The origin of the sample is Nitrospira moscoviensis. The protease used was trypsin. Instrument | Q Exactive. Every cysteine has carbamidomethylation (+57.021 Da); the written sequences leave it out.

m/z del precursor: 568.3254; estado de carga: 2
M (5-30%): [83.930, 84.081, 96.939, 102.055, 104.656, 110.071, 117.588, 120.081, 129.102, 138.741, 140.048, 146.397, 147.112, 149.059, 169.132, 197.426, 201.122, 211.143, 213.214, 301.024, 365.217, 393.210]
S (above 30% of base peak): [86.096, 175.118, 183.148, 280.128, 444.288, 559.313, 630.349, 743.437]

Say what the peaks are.
y1+ at 175.118, y4+ at 444.288, y5+ at 559.313, y6+ at 630.349, y7+ at 743.437, b3+ at 280.128, b4+ at 393.210, a4+ at 365.217, PL-CO internal at 183.148, PL internal at 211.143, immonium L/I at 86.096

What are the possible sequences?
(pyro)-QAPLLADGIVR
Chance of being right: 99%

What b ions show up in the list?
b3 and b4.

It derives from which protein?
Putative Response regulator, CheY like (Modular protein) (NITMOv2_2469, A0A0K2GE55), residues 331 to 341.